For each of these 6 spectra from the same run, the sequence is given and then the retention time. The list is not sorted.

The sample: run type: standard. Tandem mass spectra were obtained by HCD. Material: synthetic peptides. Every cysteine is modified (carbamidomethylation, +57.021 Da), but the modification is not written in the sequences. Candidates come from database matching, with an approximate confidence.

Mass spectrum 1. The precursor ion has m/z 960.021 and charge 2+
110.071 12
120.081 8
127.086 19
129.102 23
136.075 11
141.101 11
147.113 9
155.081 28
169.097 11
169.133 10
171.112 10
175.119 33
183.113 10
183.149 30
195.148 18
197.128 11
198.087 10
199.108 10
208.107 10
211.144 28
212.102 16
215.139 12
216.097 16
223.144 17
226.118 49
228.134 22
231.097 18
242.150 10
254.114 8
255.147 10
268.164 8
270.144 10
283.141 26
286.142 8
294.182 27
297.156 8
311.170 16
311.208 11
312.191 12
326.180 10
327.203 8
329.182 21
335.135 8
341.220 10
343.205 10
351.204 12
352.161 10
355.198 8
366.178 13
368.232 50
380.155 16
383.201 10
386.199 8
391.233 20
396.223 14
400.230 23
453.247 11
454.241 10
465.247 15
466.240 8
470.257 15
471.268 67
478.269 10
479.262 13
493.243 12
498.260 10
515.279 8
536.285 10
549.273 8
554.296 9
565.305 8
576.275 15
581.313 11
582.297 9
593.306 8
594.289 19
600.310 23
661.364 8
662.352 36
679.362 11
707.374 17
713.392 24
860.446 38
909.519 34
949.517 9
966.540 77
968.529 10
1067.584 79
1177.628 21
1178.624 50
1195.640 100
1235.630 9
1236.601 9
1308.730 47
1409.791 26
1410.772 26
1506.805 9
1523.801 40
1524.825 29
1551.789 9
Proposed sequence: GPAGLNTIQTGPVLEAGPAR (99%)
Fragment assignments: a2 at 127.086, internal PA-CO at 141.101, b2 at 155.081, internal PA at 169.097, internal PV-CO at 169.133, internal GL at 171.112, y1 at 175.119, internal PV at 197.128, internal NT-H2O at 198.087, b3-H2O at 208.107, internal TI at 215.139, internal NT at 216.097, b3 at 226.118, internal LN at 228.134, internal IQ at 242.150, a4 at 255.147, b4 at 283.141, internal AGPA at 297.156, internal LNT-H2O at 311.170, y3-NH3 at 326.180, internal LNT at 329.182, y3 at 343.205, internal TGPV at 355.198, a5 at 368.232, y4-NH3 at 383.201, b5 at 396.223, y4 at 400.230, internal PAGLN at 453.247, y5-NH3 at 454.241, y5 at 471.268, b6-NH3 at 493.243, internal PAGLNT at 554.296, y6-H2O at 582.297, b7-H2O at 593.306, b7-NH3 at 594.289, y6 at 600.310, b8-NH3 at 707.374, y7 at 713.392, y9 at 909.519, y10-NH3 at 949.517, y10 at 966.540, y11 at 1067.584, y12-H2O at 1177.628, y12-NH3 at 1178.624, y12 at 1195.640, y13 at 1308.730, y14 at 1409.791, y15-NH3 at 1506.805, y15 at 1523.801
RT: 38.7 min

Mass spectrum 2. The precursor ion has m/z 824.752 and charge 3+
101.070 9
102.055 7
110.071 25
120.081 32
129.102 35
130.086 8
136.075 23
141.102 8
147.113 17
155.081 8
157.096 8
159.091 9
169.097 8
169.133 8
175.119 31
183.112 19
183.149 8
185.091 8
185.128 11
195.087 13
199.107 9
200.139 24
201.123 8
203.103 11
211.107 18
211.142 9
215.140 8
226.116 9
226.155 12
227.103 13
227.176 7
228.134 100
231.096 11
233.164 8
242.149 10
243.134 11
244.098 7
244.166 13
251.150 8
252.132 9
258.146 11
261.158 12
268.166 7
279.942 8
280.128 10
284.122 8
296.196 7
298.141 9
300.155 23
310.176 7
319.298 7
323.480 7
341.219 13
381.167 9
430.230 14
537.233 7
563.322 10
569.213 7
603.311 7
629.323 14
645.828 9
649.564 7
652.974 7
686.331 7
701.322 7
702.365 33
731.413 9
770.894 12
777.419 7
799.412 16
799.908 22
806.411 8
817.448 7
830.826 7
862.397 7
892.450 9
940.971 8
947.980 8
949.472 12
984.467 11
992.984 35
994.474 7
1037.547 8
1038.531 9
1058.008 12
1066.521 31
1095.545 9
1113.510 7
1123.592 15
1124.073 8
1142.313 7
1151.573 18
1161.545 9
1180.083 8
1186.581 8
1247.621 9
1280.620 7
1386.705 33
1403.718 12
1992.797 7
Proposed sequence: LNIFSNWGHPKYTCLYRFR (99%)
Fragment assignments: H immonium at 110.071, F immonium at 120.081, Y immonium at 136.075, W immonium at 159.091, y1 at 175.119, internal GH at 195.087, a2 at 200.139, b2-NH3 at 211.107, internal PK at 226.155, b2 at 228.134, internal IF-CO at 233.164, internal IF at 261.158, b3 at 341.219, internal WGH at 381.167, y10++ at 702.365, y11++ at 770.894, y12++ at 799.412, y12++ isotope at 799.908, y13++ at 892.450, y14-NH3++ at 940.971, y14++ at 949.472, y15-NH3++ at 984.467, y15++ at 992.984, y16-NH3++ at 1058.008, y16++ at 1066.521, y8-NH3 at 1161.545, y18++ at 1180.083, y10-NH3 at 1386.705, y10 at 1403.718
RT: 41.8 min

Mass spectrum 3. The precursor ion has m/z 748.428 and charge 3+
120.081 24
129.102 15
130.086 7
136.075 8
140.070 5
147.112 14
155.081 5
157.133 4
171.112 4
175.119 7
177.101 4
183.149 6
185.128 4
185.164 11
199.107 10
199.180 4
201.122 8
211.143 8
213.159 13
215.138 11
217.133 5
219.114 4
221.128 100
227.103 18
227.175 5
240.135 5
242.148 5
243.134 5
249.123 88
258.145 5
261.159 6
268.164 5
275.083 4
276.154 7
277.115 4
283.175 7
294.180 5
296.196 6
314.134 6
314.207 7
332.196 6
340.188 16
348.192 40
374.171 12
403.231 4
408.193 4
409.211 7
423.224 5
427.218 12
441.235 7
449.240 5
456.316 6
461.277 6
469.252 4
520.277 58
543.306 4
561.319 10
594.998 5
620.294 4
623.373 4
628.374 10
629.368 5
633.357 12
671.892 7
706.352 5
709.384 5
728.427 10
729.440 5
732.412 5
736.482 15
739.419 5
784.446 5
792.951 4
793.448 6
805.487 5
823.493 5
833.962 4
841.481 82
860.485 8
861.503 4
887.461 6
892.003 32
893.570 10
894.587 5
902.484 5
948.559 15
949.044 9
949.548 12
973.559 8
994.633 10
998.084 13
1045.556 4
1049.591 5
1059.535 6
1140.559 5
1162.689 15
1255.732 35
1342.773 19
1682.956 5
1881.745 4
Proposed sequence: TFVLTPELSPGKLQVLPFEK (99%)
Fragment assignments: F immonium at 120.081, y1-H2O at 129.102, y1-NH3 at 130.086, y1 at 147.112, internal PG at 155.081, internal TP-CO at 171.112, internal LP-CO at 183.149, internal VL-CO at 185.164, internal TP at 199.107, internal LS at 201.122, internal LP at 211.143, internal VL at 213.159, internal LT at 215.138, a2 at 221.128, internal PE at 227.103, internal LQ at 242.148, internal EL at 243.134, b2 at 249.123, y2-H2O at 258.145, y2 at 276.154, internal PGK at 283.175, internal VLT-H2O at 296.196, internal VLT at 314.207, internal PEL at 340.188, b3 at 348.192, internal PFE at 374.171, y3 at 423.224, internal PELS at 427.218, internal LTPE at 441.235, b4 at 461.277, y4 at 520.277, y11++ at 628.374, y5 at 633.357, y12++ at 671.892, y13++ at 728.427, y14-NH3++ at 784.446, y14++ at 792.951, y14++ isotope at 793.448, y15++ at 841.481, y7 at 860.485, y16++ at 892.003, y17++ at 948.559, y8 at 973.559, y18++ at 998.084, y11 at 1255.732, y12 at 1342.773
RT: 52.6 min

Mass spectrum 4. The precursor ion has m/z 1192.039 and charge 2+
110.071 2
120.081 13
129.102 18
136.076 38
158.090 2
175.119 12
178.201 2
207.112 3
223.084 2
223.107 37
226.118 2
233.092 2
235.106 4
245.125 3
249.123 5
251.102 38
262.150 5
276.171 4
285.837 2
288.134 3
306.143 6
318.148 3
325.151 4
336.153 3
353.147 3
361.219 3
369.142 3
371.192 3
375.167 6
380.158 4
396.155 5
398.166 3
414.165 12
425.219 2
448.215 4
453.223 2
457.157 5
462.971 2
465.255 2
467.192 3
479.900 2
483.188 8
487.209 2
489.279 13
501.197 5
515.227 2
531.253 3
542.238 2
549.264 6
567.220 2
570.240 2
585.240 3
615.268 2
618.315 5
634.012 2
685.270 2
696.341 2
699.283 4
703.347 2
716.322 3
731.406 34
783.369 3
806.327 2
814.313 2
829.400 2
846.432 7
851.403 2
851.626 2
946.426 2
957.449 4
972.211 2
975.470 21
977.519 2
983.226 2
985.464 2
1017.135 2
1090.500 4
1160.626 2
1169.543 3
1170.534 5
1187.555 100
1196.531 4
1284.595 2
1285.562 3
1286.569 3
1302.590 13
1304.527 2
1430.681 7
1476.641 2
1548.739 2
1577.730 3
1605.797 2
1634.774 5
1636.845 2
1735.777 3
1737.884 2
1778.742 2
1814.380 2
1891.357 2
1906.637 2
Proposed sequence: SYYSFTGFKDPDEDLEQVSR (99%)
Fragment assignments: F immonium at 120.081, Y immonium at 136.076, y1-NH3 at 158.090, y1 at 175.119, internal SF-CO at 207.112, a2 at 223.107, b2-H2O at 233.092, internal SF at 235.106, y2-NH3 at 245.125, internal FT at 249.123, b2 at 251.102, y2 at 262.150, internal FK at 276.171, internal FTG-H2O at 288.134, internal FTG at 306.143, internal SFT at 336.153, y3 at 361.219, internal LEQ at 371.192, b3-H2O at 396.155, b3 at 414.165, internal GFKD at 448.215, internal DPDE at 457.157, b4-H2O at 483.188, y4 at 489.279, b4 at 501.197, internal PDEDL at 570.240, y5 at 618.315, internal PDEDLE at 699.283, y6 at 731.406, b7 at 806.327, y7-NH3 at 829.400, y7 at 846.432, y8-H2O at 957.449, y8 at 975.470, y17++ at 985.464, y9 at 1090.500, y10-H2O at 1169.543, y10-NH3 at 1170.534, y10 at 1187.555, b10 at 1196.531, y11-H2O at 1284.595, y11-NH3 at 1285.562, y11-NH3 isotope at 1286.569, y11 at 1302.590, y12 at 1430.681, y13 at 1577.730, y14 at 1634.774
RT: 40.9 min

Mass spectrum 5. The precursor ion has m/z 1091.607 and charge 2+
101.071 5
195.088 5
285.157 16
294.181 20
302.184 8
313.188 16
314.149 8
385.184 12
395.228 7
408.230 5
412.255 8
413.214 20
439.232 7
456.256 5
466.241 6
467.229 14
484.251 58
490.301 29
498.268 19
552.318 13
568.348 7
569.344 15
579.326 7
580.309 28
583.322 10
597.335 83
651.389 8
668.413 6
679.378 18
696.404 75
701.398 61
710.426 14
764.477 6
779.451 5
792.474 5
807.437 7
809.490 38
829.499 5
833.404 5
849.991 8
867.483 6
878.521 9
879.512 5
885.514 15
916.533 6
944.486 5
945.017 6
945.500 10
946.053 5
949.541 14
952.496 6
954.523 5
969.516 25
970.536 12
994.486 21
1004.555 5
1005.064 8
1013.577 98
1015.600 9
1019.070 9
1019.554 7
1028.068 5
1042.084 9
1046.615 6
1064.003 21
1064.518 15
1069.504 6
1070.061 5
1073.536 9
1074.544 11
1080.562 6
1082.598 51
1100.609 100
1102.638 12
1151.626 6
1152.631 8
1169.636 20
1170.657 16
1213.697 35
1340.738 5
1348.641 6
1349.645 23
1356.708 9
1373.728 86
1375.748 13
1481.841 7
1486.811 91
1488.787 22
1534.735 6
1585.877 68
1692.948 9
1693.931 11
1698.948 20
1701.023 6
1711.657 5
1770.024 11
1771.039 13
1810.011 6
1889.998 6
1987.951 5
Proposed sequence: VGQQAIVLCISPSKPNPVFK (99%)
Fragment assignments: Q immonium at 101.071, b3 at 285.157, y2 at 294.181, internal QAI at 313.188, internal GQQ at 314.149, internal GQQA at 385.184, internal QAIV at 412.255, b4 at 413.214, a5 at 456.256, b5-H2O at 466.241, b5-NH3 at 467.229, b5 at 484.251, y4 at 490.301, a6 at 569.344, b6-H2O at 579.326, b6-NH3 at 580.309, b6 at 597.335, a7 at 668.413, b7-NH3 at 679.378, b7 at 696.404, y6 at 701.398, b8-NH3 at 792.474, b8 at 809.490, y7 at 829.499, y15++ at 849.991, y16++ at 885.514, y8 at 916.533, b18++ at 945.017, y17++ at 949.541, b9-NH3 at 952.496, b9 at 969.516, y18-H2O++ at 1004.555, y18-NH3++ at 1005.064, y9 at 1013.577, y19++ at 1042.084, b10 at 1082.598, y10 at 1100.609, b11-H2O at 1151.626, b11 at 1169.636, y11 at 1213.697, y12-NH3 at 1356.708, y12 at 1373.728, y13 at 1486.811, y14 at 1585.877, y15 at 1698.948, y16 at 1770.024, y16 isotope at 1771.039
RT: 41.3 min

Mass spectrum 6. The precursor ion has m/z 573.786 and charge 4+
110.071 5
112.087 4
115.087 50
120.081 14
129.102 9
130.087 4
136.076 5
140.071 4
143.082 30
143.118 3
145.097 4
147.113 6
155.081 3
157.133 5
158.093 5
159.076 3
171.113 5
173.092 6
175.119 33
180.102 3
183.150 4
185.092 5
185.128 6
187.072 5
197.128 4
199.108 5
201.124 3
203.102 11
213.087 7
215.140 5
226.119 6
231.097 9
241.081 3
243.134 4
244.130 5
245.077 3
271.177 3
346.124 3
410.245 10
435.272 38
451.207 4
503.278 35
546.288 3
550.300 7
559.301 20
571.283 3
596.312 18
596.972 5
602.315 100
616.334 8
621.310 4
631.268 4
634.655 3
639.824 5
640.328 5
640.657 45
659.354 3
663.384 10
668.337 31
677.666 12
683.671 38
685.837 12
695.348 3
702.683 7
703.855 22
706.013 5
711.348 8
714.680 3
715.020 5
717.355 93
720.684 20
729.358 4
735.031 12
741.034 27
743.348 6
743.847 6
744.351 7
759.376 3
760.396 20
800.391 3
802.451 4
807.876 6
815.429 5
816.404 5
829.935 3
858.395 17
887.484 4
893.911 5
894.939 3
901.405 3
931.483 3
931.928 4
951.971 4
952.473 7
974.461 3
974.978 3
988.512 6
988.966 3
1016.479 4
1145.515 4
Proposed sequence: AATEDERLAGSGEGERLDFLR (99%)
Fragment assignments: R-NH3 immonium at 112.087, a2 at 115.087, F immonium at 120.081, b2 at 143.082, internal AT-CO at 145.097, internal AT-H2O at 155.081, internal LA-CO at 157.133, y1-NH3 at 158.093, internal GE-CO at 159.076, internal AT at 173.092, y1 at 175.119, internal LA at 185.128, internal GE at 187.072, internal TE-CO at 203.102, internal TE-H2O at 213.087, b3-H2O at 226.119, internal TE at 231.097, b3 at 244.130, internal ED at 245.077, y2-NH3 at 271.177, internal TED at 346.124, y6++ at 410.245, y3 at 435.272, y8++ at 503.278, y4 at 550.300, y15+++ at 559.301, y10++ at 596.312, y16+++ at 602.315, y11++ at 639.824, y11++ isotope at 640.328, y17+++ at 640.657, y5 at 663.384, y12++ at 668.337, y18+++ at 683.671, y13-NH3++ at 695.348, y13++ at 703.855, y19+++ at 717.355, y20+++ at 741.034, y14++ at 760.396, y6-NH3 at 802.451, y15-NH3++ at 829.935, y17-NH3++ at 951.971, y17-NH3++ isotope at 952.473
RT: 34.6 min